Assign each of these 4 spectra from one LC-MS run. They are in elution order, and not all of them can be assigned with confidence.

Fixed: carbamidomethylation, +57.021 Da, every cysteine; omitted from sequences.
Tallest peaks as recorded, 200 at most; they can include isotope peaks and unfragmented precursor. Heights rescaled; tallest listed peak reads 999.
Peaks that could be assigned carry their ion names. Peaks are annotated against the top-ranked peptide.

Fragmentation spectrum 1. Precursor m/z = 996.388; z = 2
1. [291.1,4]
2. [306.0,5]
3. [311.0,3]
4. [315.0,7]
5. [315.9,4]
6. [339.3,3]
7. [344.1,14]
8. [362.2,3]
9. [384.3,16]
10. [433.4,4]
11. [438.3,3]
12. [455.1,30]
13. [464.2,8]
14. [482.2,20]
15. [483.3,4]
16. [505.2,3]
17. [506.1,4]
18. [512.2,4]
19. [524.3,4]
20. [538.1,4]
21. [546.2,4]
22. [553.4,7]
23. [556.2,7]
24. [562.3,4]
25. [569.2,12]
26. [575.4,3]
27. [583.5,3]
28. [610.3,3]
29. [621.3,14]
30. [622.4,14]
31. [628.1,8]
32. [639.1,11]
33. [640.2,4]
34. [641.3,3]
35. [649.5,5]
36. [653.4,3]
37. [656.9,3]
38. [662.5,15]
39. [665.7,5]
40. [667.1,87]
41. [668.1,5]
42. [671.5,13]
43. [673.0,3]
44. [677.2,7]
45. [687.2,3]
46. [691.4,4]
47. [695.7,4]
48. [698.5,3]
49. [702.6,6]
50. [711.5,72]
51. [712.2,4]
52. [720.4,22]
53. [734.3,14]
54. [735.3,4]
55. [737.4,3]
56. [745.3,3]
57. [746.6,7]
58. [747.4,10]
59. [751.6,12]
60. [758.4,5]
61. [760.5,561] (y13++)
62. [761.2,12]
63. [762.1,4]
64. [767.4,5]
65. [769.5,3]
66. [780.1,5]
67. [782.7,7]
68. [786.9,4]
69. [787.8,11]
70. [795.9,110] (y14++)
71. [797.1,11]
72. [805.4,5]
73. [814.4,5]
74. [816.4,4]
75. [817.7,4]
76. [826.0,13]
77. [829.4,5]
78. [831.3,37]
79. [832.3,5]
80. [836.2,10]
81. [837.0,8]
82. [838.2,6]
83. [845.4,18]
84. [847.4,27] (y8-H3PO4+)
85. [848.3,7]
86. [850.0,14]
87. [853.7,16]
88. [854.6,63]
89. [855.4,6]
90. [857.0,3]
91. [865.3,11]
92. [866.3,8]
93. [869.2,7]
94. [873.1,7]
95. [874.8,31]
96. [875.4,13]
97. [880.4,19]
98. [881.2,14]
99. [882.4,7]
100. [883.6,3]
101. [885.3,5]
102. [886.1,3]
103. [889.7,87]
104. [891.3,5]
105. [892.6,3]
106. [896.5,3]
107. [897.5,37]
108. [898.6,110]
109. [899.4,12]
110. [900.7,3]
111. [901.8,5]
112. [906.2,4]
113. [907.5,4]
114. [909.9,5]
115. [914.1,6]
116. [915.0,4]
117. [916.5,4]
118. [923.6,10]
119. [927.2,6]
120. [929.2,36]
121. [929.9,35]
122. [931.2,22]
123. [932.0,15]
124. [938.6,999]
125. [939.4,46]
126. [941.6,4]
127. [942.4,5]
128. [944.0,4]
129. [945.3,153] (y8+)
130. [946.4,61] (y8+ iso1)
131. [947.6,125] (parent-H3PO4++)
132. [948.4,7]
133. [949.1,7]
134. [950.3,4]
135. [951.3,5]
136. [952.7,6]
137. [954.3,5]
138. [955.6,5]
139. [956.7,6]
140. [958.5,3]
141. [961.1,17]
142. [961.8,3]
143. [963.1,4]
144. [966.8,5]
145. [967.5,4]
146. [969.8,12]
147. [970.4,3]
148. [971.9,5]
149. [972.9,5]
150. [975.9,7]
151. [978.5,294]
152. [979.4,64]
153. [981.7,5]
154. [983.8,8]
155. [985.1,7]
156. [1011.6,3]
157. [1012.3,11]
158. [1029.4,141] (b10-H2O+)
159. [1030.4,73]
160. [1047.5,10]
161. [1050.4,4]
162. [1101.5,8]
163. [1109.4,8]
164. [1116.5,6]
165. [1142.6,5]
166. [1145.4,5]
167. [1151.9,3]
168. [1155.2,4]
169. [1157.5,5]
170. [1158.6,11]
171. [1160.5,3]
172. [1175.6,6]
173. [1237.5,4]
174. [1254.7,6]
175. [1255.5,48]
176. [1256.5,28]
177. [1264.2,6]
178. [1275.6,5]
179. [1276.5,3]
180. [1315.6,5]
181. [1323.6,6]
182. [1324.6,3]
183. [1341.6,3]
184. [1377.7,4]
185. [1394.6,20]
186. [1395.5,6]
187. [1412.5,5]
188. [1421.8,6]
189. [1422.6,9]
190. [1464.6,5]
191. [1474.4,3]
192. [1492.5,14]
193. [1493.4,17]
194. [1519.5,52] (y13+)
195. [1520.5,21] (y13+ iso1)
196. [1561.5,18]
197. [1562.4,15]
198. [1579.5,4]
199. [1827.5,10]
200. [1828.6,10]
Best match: ENSAAPS(ph)PGRPQS(ph)AS(ph)PAK
Est. probability: 98%
Lower-ranked matches: none close
Cleavages seen: 3 of 17 | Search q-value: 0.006 | Order taken from the database: E1-A4, P6-R10, P11-K18

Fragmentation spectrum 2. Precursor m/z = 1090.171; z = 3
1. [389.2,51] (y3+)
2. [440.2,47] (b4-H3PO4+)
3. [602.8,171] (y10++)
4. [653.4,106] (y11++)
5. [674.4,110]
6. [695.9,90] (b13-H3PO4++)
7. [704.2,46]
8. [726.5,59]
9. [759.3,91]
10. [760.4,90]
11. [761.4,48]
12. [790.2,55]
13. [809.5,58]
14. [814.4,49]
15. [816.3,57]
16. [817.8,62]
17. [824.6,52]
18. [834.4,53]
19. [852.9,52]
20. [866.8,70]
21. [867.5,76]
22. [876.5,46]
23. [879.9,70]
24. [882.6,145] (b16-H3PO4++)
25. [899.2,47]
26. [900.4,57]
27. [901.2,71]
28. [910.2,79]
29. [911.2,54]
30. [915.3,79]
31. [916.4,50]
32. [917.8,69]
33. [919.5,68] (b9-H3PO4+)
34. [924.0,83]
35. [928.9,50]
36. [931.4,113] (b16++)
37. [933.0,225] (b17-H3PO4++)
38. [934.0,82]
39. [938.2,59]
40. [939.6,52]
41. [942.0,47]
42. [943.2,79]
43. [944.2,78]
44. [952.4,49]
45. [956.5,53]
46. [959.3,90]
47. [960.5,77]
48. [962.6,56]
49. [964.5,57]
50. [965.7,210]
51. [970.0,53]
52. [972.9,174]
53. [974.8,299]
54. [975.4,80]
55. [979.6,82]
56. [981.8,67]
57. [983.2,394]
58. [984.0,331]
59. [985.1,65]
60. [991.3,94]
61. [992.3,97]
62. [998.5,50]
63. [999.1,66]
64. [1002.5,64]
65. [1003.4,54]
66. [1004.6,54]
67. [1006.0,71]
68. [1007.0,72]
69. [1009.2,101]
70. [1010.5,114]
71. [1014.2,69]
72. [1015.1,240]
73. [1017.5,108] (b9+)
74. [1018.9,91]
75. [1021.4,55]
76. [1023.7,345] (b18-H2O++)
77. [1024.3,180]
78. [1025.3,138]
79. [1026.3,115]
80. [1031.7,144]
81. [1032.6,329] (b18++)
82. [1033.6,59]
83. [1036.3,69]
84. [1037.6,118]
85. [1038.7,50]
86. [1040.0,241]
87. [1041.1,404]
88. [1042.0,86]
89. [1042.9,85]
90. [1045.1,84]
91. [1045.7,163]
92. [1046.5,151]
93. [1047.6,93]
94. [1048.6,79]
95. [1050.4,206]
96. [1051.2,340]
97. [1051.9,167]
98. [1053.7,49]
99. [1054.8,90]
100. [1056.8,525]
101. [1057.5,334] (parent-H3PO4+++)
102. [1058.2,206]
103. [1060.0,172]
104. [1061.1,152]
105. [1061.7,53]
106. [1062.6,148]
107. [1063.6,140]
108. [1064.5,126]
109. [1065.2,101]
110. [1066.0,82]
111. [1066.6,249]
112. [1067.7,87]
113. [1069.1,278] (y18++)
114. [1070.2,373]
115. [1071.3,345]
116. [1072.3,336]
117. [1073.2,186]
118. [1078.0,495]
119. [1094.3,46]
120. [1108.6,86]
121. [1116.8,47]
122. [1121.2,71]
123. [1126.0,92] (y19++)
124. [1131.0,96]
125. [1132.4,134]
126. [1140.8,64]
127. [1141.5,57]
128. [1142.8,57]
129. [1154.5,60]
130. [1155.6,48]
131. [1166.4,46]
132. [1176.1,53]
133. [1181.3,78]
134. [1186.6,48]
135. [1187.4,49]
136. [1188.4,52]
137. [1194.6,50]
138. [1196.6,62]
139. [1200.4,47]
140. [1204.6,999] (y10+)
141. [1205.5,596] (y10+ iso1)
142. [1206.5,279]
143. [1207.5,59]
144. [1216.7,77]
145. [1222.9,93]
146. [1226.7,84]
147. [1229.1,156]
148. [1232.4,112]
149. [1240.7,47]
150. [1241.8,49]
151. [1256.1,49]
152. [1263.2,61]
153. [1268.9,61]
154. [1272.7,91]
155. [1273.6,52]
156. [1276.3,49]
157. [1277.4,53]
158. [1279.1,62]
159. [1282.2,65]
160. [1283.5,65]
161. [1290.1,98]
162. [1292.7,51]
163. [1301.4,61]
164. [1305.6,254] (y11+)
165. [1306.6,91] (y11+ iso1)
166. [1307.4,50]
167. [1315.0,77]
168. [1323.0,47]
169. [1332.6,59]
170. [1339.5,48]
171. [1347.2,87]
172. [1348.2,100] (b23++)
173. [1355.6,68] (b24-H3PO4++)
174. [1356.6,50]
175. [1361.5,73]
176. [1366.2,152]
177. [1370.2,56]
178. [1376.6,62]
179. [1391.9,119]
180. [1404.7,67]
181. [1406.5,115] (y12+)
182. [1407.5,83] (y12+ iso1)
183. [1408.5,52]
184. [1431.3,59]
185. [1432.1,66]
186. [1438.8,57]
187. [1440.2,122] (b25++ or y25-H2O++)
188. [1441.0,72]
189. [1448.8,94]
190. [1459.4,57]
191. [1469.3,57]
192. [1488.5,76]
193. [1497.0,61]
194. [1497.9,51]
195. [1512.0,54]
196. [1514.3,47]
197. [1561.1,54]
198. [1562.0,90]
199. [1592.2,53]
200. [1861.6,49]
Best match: KLES(ph)PPPSTNPFLEDETTPEM(ox)EELALEK at M+1
Est. probability: 75%
Lower-ranked matches: KLESPPPS(ph)TNPFLEDETTPEM(ox)EELALEK at M+1 (10%)
Localization is not certain.

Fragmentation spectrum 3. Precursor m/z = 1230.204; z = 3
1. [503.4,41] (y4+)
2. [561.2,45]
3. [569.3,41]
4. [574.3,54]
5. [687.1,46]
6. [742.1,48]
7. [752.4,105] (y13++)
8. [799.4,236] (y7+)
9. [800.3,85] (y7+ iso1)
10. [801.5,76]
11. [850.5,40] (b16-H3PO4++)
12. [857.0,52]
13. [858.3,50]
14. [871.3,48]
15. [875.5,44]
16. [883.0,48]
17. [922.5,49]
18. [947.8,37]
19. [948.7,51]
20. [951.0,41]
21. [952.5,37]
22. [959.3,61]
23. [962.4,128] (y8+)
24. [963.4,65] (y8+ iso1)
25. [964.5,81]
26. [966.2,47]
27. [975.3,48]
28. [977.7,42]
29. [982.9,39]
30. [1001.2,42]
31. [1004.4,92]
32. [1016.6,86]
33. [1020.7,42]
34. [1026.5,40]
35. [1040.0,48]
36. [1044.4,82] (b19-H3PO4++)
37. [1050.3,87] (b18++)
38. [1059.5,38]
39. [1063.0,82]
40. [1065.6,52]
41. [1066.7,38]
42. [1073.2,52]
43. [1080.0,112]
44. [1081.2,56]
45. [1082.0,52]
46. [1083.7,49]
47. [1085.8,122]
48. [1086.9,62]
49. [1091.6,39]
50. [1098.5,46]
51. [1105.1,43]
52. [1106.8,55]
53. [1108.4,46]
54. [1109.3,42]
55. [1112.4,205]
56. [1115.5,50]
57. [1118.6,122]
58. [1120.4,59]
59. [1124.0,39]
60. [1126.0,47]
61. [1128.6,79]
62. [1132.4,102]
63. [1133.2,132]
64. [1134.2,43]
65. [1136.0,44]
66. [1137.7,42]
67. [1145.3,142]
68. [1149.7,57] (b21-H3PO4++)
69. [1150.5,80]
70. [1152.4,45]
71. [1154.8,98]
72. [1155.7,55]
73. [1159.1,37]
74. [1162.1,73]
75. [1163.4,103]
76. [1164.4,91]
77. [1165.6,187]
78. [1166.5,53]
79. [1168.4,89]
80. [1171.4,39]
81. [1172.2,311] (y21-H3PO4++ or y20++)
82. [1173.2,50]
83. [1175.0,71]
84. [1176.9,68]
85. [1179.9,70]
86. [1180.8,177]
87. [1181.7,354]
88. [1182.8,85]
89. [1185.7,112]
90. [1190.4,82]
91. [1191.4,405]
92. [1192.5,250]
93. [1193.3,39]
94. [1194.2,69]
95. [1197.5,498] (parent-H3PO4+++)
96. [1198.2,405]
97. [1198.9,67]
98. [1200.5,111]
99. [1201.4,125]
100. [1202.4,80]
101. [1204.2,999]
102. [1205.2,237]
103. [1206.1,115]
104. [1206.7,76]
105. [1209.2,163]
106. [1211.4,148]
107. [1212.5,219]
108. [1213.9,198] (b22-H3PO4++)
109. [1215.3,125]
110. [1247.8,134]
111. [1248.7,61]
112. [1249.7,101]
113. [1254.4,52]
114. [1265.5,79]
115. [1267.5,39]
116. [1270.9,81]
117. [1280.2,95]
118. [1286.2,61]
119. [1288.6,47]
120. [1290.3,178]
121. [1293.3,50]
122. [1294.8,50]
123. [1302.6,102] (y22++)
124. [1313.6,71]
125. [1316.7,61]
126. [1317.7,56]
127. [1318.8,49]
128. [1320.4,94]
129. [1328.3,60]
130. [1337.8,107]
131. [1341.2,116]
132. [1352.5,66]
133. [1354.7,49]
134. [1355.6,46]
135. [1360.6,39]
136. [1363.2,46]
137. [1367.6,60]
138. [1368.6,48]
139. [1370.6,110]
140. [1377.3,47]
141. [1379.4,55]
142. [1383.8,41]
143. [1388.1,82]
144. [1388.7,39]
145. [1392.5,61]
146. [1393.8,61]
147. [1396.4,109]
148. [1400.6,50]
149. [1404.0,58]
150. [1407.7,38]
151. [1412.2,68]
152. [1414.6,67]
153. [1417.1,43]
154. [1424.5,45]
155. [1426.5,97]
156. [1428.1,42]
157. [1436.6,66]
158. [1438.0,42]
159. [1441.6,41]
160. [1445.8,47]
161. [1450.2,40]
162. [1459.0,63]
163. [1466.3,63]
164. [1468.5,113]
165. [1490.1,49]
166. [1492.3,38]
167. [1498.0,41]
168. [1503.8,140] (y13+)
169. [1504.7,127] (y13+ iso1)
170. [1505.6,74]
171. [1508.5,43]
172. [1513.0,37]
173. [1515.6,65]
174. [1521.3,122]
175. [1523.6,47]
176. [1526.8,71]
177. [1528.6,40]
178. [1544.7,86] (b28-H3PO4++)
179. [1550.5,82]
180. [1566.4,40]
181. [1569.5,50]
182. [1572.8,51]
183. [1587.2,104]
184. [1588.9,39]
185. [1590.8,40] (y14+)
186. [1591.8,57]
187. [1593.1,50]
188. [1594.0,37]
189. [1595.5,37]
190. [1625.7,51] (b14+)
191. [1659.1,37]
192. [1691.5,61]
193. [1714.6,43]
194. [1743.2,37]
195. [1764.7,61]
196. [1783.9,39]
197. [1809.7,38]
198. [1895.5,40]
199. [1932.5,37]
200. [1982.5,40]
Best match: EPSLFHSGDN(deam)YPLS(ph)DGDWSPLETTYPQAVCPK
Est. probability: 30%
Lower-ranked matches: EPSLFHSGDNYPLSDGDWS(ph)PLETTYPQAVCPK at M+1 (15%); EPS(ph)LFHSGDNYPLSDGDWSPLETTYPQAVCPK at M+1 (10%); EPSLFHS(ph)GDNYPLSDGDWSPLETTYPQAVCPK at M+1 (5%)

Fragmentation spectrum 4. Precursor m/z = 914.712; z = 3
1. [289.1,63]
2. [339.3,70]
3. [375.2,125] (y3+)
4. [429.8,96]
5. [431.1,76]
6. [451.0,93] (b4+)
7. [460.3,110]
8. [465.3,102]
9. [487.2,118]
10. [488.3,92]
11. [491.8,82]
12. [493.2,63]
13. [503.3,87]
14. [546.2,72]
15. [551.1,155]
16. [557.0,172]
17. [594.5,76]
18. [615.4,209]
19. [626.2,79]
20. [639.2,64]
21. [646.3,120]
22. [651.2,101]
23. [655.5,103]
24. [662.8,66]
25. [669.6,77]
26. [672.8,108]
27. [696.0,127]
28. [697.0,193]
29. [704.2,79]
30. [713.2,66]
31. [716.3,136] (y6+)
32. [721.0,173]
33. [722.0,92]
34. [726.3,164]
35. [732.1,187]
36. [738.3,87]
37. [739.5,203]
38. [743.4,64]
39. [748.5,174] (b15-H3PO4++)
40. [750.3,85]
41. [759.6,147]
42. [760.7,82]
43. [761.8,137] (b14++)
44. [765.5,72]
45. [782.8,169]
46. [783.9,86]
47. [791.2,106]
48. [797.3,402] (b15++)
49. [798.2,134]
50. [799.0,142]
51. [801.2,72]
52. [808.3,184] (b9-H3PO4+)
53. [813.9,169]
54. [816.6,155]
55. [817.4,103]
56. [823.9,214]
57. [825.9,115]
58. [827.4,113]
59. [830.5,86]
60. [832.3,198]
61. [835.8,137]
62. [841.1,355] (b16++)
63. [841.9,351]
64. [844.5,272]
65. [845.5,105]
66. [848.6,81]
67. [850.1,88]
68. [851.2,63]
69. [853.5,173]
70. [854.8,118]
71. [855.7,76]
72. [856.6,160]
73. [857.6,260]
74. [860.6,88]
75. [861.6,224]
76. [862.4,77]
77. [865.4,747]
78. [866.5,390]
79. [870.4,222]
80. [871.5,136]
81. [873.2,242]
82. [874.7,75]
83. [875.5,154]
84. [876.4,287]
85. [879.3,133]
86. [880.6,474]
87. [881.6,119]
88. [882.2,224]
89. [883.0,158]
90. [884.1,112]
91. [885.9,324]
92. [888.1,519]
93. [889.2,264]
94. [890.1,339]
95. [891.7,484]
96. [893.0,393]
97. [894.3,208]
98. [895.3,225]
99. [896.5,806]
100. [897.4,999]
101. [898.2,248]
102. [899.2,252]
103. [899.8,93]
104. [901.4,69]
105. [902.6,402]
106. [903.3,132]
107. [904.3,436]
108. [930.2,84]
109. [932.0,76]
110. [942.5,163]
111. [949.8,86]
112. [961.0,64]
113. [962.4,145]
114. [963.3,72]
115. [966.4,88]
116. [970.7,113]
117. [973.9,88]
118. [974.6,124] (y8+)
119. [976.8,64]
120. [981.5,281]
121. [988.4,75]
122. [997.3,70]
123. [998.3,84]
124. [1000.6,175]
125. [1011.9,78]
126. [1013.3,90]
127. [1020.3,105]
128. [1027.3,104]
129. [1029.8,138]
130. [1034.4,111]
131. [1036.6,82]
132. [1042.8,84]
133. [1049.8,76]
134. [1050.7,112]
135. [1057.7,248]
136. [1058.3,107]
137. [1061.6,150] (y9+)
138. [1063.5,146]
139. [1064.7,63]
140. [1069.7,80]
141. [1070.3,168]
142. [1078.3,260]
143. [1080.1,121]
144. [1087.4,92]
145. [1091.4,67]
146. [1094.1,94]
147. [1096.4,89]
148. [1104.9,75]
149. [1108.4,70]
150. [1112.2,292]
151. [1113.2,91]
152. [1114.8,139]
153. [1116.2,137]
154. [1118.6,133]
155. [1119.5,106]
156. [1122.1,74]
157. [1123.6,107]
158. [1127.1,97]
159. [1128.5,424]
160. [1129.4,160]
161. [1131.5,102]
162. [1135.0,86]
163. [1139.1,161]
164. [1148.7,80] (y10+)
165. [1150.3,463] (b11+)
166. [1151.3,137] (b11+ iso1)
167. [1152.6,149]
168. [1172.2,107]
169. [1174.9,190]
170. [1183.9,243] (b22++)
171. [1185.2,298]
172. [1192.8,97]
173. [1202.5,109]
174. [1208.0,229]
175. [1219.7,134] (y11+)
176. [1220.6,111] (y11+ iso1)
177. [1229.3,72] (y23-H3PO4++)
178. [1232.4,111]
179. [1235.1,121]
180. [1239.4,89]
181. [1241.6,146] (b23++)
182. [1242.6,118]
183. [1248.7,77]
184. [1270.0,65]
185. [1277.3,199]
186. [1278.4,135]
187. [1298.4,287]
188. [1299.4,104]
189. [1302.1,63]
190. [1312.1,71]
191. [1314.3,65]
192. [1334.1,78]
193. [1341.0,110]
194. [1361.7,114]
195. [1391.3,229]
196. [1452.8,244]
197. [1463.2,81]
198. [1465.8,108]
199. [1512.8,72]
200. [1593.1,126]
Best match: EGS(ph)PGSGSS(ph)PFQLMASSEEDIIDLK at M+1
Est. probability: 40%
Lower-ranked matches: EGS(ph)PGS(ph)GSSPFQLMASSEEDIIDLK at M+1 (20%); EGS(ph)PGSGS(ph)SPFQLMASSEEDIIDLK at M+1 (10%); EGSPGS(ph)GSS(ph)PFQLMASSEEDIIDLK at M+1 (10%)
Localization is not certain.

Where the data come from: The origin of the sample is Mus musculus. Global hippocampal phosphoproteome profiling of the 5XFAD familial Alzheimer's disease mouse model versus wild-type mice across three ages (three, six and nine months) with equal numbers of males and females. These runs belong to the nine-month time point. Conditions of this sample: material: hippocampus; time: 9 months of age; extract: TiO2-enriched phosphopeptides. Peptides were generated by digestion with trypsin. Run on LTQ Orbitrap Elite, fragmented with CID. Expect fragment mass errors of up to 0.5 m/z.